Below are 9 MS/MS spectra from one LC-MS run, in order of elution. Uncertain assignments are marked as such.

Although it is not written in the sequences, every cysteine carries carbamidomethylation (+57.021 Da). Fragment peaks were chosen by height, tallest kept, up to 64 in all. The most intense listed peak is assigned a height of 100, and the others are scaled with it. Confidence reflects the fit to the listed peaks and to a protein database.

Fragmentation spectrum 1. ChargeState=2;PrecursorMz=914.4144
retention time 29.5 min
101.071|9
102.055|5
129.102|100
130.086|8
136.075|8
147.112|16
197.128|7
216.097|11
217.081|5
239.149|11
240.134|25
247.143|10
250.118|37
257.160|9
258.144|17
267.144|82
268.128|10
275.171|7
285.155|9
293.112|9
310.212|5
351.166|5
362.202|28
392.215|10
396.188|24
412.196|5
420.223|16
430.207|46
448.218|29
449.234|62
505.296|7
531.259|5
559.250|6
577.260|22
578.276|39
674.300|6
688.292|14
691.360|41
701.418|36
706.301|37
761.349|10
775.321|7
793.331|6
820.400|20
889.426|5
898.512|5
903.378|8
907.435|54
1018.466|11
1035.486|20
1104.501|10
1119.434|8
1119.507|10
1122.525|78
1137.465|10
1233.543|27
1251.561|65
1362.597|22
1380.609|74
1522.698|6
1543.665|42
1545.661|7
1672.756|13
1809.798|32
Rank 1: (+27.99)-QKYEESQSELESSQK [probable]
Calculated monoisotopic mass: 1826.8170 Da
Ion assignments: 129.102 is y1-H2O | 267.144 is b2-H2O | 1122.525 is y10 | 1380.609 is y12 | 1251.561 is y11 | 449.234 is y4 | 907.435 is y8 | 430.207 is b3-H2O | 1543.665 is y13 | 691.360 is y6 | 578.276 is y5 | 706.301 is b5 | 448.218 is b3 | 362.202 is y3 | 577.260 is b4 | 1362.597 is y12-H2O | 1035.486 is y9 | 820.400 is y7 | 258.144 is y2-NH3 | 147.112 is y1 | 420.223 is a3 | 688.292 is b5-H2O | 216.097 is int SQ | 1018.466 is y9-NH3 | 1137.465 is b9 | 268.128 is b2-NH3 | 101.071 is immonium Q | 285.155 is b2 | 293.112 is int YE | 257.160 is a2 | 903.378 is b7-H2O | 130.086 is y1-NH3 | 136.075 is immonium Y | 275.171 is y2 | 775.321 is b6-H2O | 793.331 is b6 | 559.250 is b4-H2O | 889.426 is y8-H2O | 102.055 is immonium E | 217.081 is int ES

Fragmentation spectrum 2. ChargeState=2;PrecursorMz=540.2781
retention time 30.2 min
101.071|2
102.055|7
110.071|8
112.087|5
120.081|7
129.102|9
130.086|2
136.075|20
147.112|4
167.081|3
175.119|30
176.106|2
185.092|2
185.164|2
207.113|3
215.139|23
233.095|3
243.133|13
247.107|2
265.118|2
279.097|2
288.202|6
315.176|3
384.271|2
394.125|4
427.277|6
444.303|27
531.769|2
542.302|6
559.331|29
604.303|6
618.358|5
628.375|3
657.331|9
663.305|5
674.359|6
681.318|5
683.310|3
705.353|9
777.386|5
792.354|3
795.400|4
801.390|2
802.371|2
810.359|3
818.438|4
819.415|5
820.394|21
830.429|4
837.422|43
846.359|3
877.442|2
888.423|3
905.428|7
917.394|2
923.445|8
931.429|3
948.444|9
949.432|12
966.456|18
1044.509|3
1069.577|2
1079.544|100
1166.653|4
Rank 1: unassigned

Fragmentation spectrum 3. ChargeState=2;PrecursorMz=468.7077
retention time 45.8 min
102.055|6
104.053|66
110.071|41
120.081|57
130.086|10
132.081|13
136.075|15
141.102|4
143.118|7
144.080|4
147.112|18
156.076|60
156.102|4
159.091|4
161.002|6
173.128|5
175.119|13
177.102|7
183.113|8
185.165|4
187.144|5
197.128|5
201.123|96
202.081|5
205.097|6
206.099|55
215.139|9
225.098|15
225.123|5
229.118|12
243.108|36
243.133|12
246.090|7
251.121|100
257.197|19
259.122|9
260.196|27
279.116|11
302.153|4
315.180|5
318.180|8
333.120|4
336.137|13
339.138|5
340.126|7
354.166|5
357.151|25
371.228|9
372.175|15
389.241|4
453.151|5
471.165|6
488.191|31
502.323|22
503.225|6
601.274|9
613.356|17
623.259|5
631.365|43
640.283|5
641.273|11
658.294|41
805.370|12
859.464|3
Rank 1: MFGLMNSH [secure]
Calculated monoisotopic mass: 935.3993 Da | Protein: Basement membrane-specific heparan sulfate proteoglycan core protein (Hspg2, Q05793)
Ion assignments: 251.121 is a2 | 104.053 is immonium M | 156.076 is y1 | 120.081 is immonium F | 658.294 is y6 | 110.071 is immonium H | 243.108 is y2 | 488.191 is y4 | 357.151 is y3 | 225.098 is y2-H2O | 336.137 is b3 | 805.370 is y7 | 641.273 is y6-NH3 | 279.116 is b2 | 601.274 is y5 | 318.180 is int FGL | 340.126 is y3-NH3 | 246.090 is int MN | 177.102 is int FG-CO | 471.165 is y4-NH3 | 205.097 is int FG | 339.138 is y3-H2O | 640.283 is y6-H2O | 202.081 is int NS | 302.153 is int GLM | 333.120 is int MNS

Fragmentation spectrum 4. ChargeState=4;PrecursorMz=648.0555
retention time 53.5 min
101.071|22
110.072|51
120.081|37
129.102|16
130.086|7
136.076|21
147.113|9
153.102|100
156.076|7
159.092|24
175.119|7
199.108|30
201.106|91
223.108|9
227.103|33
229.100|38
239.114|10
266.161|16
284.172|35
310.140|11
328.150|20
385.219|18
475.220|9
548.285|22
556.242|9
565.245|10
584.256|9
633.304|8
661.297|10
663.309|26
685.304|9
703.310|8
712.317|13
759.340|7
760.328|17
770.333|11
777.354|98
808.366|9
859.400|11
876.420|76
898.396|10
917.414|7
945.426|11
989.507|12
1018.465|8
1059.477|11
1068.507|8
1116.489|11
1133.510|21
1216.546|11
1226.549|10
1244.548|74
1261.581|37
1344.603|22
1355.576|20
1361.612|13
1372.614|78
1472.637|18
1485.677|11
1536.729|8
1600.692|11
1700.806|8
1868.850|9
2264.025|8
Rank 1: PMPETFWFHNGQQIVNDYTHK [secure]
Calculated monoisotopic mass: 2588.1907 Da | Protein: Titin (Ttn, A2ASS6)
Ion assignments: 777.354 is y6 | 201.106 is a2 | 876.420 is y7 | 110.072 is immonium H | 229.100 is b2 | 120.081 is immonium F | 284.172 is y2 | 227.103 is int PE | 199.108 is int PE-CO | 663.309 is y5 | 159.092 is immonium W | 101.071 is immonium Q | 548.285 is y4 | 136.076 is immonium Y | 328.150 is int PET | 1472.637 is b12 | 385.219 is y3 | 760.328 is y6-NH3 | 266.161 is y2-H2O | 129.102 is y1-H2O | 989.507 is y8 | 859.400 is y7-NH3 | 310.140 is int PET-H2O | 1600.692 is b13 | 239.114 is int TH | 661.297 is int PETFW | 147.113 is y1 | 556.242 is b5 | 685.304 is b6-H2O | 808.366 is int PETFWF | 475.220 is int PETF | 1700.806 is y14 | 1536.729 is y13-NH3 | 703.310 is b6 | 2264.025 is y18 | 130.086 is y1-NH3 | 759.340 is y6-H2O

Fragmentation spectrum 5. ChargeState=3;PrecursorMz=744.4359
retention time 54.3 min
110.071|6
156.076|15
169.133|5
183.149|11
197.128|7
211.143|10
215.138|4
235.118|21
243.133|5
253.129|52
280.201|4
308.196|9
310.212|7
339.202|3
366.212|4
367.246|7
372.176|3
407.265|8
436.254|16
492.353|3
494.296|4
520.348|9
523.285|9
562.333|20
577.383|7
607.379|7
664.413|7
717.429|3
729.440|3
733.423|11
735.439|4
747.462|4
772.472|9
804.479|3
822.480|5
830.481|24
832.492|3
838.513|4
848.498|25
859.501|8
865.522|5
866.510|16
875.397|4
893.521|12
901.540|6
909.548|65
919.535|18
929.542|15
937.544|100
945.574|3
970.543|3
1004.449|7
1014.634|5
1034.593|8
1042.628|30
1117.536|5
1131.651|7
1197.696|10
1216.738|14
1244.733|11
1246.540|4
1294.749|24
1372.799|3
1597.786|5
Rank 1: RPIPISTTAPPIQSPLPVIPH [secure]
Calculated monoisotopic mass: 2230.2838 Da | Protein: LIM domain-binding protein 3 (Ldb3, Q9JKS4)
Ion assignments: 937.544 is b9 | 909.548 is a9 | 253.129 is y2 | 848.498 is b8-H2O | 1294.749 is y12 | 235.118 is y2-H2O | 562.333 is y5 | 919.535 is b9-H2O | 866.510 is b8 | 436.254 is int PPIQ | 156.076 is y1 | 1216.738 is a12 | 1244.733 is b12 | 183.149 is int PI-CO | 211.143 is int PI | 1197.696 is y11 | 520.348 is int PLPVI | 523.285 is int PPIQS | 308.196 is int PIP | 772.472 is y7 | 407.265 is int PLPV | 1034.593 is b10 | 859.501 is y8 | 664.413 is b6 | 197.128 is int PV | 577.383 is b5 | 1131.651 is b11 | 310.212 is int LPV | 367.246 is b3 | 110.071 is immonium H | 169.133 is int PV-CO | 366.212 is y3 | 838.513 is a8 | 339.202 is int PIQ | 970.543 is y9-NH3 | 1372.799 is b13

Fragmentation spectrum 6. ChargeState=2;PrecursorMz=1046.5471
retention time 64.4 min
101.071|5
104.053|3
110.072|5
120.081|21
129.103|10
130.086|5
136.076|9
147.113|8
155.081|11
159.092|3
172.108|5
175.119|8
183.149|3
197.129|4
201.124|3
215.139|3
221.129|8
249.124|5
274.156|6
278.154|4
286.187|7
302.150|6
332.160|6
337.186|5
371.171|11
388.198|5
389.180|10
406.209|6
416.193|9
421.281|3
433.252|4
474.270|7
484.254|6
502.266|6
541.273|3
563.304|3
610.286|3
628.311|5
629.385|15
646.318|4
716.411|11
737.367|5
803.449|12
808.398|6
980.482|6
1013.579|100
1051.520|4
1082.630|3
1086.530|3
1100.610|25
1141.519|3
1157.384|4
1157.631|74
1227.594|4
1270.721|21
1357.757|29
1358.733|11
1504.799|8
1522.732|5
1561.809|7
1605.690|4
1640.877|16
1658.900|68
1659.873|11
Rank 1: TFGGAPGFSLGSPLSSPVFPR(+14.02) [favoured]
Ion assignments: 1013.579 is y9 | 1157.631 is y11 | 1658.900 is y16 | 1357.757 is y13 | 1100.610 is y10 | 120.081 is immonium F | 1270.721 is y12 | 1640.877 is y16-H2O | 629.385 is y5 | 803.449 is y7 | 155.081 is int PG | 716.411 is y6 | 389.180 is int PGFS | 416.193 is b5-H2O | 221.129 is a2 | 1504.799 is y14 | 1561.809 is y15 | 286.187 is y2 | 302.150 is int PGF | 502.266 is int PGFSL | 172.108 is y1-NH3 | 249.124 is b2 | 433.252 is y3 | 197.129 is int PV | 278.154 is a3 | 201.124 is int SL

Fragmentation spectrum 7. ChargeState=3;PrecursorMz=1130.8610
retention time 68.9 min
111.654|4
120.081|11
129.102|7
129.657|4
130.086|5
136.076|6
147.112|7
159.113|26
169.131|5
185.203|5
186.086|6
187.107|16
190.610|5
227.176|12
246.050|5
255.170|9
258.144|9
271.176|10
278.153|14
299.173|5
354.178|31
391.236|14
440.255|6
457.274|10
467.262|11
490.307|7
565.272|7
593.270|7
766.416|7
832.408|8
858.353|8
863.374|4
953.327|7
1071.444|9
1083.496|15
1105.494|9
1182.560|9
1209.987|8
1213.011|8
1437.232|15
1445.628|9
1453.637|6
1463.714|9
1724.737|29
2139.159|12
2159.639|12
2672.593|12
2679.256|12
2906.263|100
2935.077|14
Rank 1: SVAGGLPGAGFYGPKN(+0.98)DLEDFDVDSDFEVLMK [probable]
Calculated monoisotopic mass: 3389.5650 Da | Protein: Ryanodine receptor 2 (Ryr2, E9Q401)
Ion assignments: 2906.263 is y26 | 354.178 is b5-H2O | 159.113 is a2 | 187.107 is b2 | 1083.496 is y9 | 391.236 is y3 | 278.153 is y2 | 120.081 is immonium F | 467.262 is b6-H2O | 258.144 is b3 | 1182.560 is y10 | 593.270 is int PGAGFY | 147.112 is y1 | 129.102 is y1-H2O | 766.416 is y6 | 490.307 is y4 | 1453.637 is y26++ | 136.076 is immonium Y | 186.086 is int AGG | 130.086 is y1-NH3

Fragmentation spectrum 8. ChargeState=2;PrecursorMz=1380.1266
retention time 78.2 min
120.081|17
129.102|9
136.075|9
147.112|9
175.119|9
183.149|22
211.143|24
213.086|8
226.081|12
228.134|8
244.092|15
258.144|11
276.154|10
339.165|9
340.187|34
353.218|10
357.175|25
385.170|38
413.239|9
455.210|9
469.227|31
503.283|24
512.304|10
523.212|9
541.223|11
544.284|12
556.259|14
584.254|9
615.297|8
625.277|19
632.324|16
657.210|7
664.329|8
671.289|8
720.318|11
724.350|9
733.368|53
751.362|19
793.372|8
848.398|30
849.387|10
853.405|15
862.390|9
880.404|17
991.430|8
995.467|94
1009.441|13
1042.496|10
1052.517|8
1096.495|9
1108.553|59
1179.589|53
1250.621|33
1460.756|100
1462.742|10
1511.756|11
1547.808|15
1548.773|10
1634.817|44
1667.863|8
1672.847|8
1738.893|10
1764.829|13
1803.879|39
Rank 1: SSSLS(+79.97)DPLEESSPIAAIFDTENLEK [uncertain]; SSS(+79.97)LSDPLEESSPIAAIFDTENLEK [outside chance]; SS(+79.97)SLSDPLEESSPIAAIFDTENLEK [outside chance]; S(+79.97)SSLSDPLEESSPIAAIFDTENLEK [outside chance]
Protein: Desmoplakin (Dsp, E9Q557)
Ion assignments for the leading candidate: 1460.756 is y13 | 995.467 is y8 | 1108.553 is y9 | 1179.589 is y10 | 733.368 is y6 | 1634.817 is y15 | 340.187 is int PLE | 1250.621 is y11 | 469.227 is int PLEE | 848.398 is y7 | 357.175 is b4-H2O | 211.143 is int PL | 503.283 is y4 | 183.149 is int PL-CO | 120.081 is immonium F | 632.324 is y5 | 1547.808 is y14 | 244.092 is b3-H2O | 556.259 is int PLEES | 258.144 is y2-H2O | 353.218 is int PIAA | 276.154 is y2 | 147.112 is y1 | 455.210 is int DPLE | 129.102 is y1-H2O | 228.134 is int NL | 213.086 is int DP | 615.297 is y5-NH3 | 657.210 is b6

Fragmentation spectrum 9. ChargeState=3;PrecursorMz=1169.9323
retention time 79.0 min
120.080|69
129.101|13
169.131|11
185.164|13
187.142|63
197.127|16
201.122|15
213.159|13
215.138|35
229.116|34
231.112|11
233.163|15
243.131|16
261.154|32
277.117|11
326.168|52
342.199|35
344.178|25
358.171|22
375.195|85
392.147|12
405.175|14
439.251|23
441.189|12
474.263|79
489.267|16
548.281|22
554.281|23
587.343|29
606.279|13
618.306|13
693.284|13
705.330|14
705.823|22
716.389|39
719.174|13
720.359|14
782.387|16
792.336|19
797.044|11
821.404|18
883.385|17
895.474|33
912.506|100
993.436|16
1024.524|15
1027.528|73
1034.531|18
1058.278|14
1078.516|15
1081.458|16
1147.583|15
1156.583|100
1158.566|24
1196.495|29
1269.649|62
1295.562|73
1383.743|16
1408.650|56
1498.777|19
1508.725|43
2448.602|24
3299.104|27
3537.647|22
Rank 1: TIEFDGEFAADVLVEFLLDLIEDPVEIVNNK as its M+1 isotope [secure]
Calculated monoisotopic mass: 3505.7756 Da | Protein: Calsequestrin-2 (Casq2, O09161)
Ion assignments: 912.506 is y8 | 1156.583 is y10 | 375.195 is y3 | 474.263 is y4 | 1295.562 is b12 | 1027.528 is y9 | 120.080 is immonium F | 187.142 is a2 | 1269.649 is y11 | 1408.650 is b13 | 326.168 is b3-H2O | 716.389 is y6 | 342.199 is int LVE | 215.138 is b2 | 229.116 is int VE | 895.474 is y8-NH3 | 261.154 is y2 | 587.343 is y5 | 1196.495 is b11 | 344.178 is b3 | 439.251 is int PVEI | 358.171 is y3-NH3 | 792.336 is b7 | 243.131 is int IE | 489.267 is int LVEF | 197.127 is b2-H2O | 1081.458 is b10 | 201.122 is int VE-CO | 405.175 is int GEFA | 129.101 is y1-H2O | 213.159 is int VL | 606.279 is b5 | 185.164 is int VL-CO | 277.117 is int EF

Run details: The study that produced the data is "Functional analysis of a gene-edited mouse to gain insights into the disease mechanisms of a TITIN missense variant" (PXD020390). Taxon: Mus musculus. The study characterises a CRISPR-edited mouse carrying the titin A178D missense variant, which is linked to non-compaction and dilated cardiomyopathy, to find the disease mechanism. Unsupervised proteomics compared hearts from wild-type and homozygous A178D littermates, with the myofilament and cytoplasmic protein fractions analysed separately. Experimental condition: material: heart. The protease here was trypsin. Measured on Q Exactive.